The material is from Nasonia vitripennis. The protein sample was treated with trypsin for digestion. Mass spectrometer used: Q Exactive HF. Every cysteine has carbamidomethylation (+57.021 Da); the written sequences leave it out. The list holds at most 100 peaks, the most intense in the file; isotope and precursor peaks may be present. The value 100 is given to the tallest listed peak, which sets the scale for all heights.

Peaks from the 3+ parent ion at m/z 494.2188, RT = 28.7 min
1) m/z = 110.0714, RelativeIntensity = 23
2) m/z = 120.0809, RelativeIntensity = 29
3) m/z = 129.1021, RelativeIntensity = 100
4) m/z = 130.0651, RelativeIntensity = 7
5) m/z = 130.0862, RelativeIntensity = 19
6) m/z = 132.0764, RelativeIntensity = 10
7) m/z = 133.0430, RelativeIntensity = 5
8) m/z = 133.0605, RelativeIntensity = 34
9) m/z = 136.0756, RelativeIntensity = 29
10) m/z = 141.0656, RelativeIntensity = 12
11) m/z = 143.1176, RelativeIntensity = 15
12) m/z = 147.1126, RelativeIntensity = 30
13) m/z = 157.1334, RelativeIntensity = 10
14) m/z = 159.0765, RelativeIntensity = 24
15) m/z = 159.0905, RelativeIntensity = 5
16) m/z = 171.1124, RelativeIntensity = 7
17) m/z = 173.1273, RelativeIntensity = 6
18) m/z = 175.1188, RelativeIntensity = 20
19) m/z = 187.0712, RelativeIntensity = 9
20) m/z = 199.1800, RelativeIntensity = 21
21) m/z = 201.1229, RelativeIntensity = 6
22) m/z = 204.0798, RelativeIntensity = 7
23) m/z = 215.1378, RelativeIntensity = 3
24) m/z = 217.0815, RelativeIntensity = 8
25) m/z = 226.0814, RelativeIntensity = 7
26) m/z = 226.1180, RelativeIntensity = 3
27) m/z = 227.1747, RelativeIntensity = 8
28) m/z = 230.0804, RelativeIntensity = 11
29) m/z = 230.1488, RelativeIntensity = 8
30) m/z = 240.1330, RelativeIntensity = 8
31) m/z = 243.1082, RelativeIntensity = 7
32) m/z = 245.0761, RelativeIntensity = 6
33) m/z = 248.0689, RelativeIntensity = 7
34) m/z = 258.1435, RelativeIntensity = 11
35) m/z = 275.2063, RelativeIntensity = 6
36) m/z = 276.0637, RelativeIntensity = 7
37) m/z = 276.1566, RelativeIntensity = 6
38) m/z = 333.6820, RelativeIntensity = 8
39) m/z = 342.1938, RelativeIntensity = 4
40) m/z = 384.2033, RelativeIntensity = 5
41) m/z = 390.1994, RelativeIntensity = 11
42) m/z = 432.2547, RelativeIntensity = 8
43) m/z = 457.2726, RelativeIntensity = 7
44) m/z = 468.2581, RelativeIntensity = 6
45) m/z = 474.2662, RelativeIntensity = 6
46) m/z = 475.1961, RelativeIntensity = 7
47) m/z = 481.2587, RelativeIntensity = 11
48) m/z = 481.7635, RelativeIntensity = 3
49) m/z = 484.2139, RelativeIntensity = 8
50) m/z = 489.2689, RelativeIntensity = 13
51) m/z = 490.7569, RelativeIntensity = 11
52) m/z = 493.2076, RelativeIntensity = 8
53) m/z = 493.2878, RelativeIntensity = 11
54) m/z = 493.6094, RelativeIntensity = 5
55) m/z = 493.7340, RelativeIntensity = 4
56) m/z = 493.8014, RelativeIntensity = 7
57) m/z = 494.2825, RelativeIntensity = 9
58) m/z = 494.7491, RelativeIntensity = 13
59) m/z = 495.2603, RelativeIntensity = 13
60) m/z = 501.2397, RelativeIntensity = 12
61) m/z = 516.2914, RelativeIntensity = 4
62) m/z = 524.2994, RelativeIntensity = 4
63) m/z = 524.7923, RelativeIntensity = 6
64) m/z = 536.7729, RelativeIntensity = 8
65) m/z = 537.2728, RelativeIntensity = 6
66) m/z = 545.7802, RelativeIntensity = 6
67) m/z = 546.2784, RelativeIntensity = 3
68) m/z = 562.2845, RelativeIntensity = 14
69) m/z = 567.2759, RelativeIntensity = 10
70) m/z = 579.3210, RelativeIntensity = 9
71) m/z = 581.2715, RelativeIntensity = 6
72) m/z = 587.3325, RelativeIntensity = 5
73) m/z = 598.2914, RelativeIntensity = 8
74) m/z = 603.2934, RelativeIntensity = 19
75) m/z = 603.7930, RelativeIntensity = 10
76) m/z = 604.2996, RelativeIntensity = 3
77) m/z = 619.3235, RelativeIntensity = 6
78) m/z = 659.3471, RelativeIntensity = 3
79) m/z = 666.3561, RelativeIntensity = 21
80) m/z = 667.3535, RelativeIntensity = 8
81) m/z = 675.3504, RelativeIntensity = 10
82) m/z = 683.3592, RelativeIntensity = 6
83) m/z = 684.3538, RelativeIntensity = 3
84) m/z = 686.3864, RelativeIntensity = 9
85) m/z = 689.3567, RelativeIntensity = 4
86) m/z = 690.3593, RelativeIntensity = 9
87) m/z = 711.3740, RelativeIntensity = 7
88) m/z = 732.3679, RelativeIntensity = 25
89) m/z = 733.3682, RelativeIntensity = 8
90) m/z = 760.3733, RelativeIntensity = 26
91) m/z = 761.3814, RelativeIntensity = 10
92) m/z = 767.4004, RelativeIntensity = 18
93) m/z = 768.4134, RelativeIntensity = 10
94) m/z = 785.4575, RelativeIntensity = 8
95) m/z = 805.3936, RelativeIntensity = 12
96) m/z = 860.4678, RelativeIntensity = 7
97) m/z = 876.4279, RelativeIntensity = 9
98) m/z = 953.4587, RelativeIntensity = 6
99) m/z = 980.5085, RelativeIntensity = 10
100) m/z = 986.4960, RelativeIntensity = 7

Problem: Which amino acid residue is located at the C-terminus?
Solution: K, that is, lysine.

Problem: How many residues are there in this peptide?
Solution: The peptide is 12 residues long.

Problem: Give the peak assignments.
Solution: 147.11: y1 +K | 276.16: y2 +E | 390.20: y3 +N | 489.27: y4 +V | 675.35: y5 +W | 732.37: y6 +G | 860.47: y7 +K | 481.26: y8++ +T | 545.78: y9++ +E | 603.29: y10++ +D | 276.06: b2 +DC | 129.10: y1-H2O | 130.09: y1-NH3 | 258.14: y2-H2O | 536.77: y9-H2O++ | 248.07: a2 | 133.04: imm(C(cam)) | 159.09: imm(W) | 481.76: y8++ isotope | 537.27: y9-H2O++ isotope | 546.28: y9++ isotope | 603.79: y10++ isotope | 604.30: y10++ 2nd isotope | 733.37: y6 isotope

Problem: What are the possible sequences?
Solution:
1. DCDETKGWVNEK, probability 99%

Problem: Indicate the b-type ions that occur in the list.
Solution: b2.

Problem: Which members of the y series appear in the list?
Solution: y1, y2, y3, y4, y5, y6, y7, y8, y9 and y10.

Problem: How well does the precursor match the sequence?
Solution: Error +3.1 ppm vs. calculated m/z 494.2173.

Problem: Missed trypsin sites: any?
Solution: missed=1; after K6.